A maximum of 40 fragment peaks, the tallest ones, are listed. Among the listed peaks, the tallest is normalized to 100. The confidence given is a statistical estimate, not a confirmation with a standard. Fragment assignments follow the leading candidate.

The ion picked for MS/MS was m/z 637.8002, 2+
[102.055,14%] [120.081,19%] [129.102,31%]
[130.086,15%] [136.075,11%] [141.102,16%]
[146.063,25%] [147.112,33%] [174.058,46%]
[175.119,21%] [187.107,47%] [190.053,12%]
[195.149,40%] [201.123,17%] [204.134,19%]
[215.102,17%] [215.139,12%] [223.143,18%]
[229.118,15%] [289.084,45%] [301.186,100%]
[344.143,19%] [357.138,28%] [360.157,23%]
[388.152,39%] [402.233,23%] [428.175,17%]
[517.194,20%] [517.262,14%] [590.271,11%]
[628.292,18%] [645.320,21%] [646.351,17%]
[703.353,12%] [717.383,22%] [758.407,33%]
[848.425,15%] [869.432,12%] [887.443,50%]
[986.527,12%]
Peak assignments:
imm. E	102.055
y1-H2O	129.102
y1-NH3	130.086
a1	146.063
y1	147.112
b1	174.058
y2-NH3	187.107
int(VE-CO)	201.123
y2	204.134
int(DV)	215.102
int(VE)	229.118
b2	289.084
y3	301.186
int(DVE)	344.143
a3	360.157
b3	388.152
y4	402.233
b4	517.194
y5	517.262
y6-NH3	628.292
y6	645.320
y7	758.407
y8-H2O	869.432
y8	887.443
Best hit: (ac)-MDVEIQDTPGK
Reliability: high
Runners-up: n/a
PTMs: acetylation on the N-terminus
Calculated monoisotopic mass: 1273.5860 Da
Mass error: -0.1 ppm
Residues whose order the peaks leave open: none

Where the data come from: The specimen is from Homo sapiens. Sample details: material: ejaculated spermatozoa. Protein cleavage by trypsin. Fragmentation was carried out by HCD.